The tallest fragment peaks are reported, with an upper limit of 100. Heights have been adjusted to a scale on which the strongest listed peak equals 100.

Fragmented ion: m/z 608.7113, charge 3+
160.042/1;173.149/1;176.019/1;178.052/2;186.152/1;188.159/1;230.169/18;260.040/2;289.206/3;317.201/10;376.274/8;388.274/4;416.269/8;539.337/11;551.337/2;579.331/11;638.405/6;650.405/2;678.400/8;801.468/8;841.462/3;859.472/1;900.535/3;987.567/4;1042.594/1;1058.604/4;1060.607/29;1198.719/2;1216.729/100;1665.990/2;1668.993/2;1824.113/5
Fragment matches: y1 +K[TMT6plex] = 376.274; prec = 1824.113; tag ion = 230.169
Interpretation: [TMT6plex]-QK[TMT6plex]LYTLQDK[TMT6plex]
Confidence: uncertain, 60%

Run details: The sample originates from Homo sapiens. Experimental condition: material: esophageal biopsy; multiplexed: Barrett's esophagus, paired adjacent normal and non-Barrett's control biopsies. The digesting enzyme was trypsin. The experiment used Q Exactive HF-X as its mass spectrometer. Charge deconvolution was applied to those fragments whose charge was readable.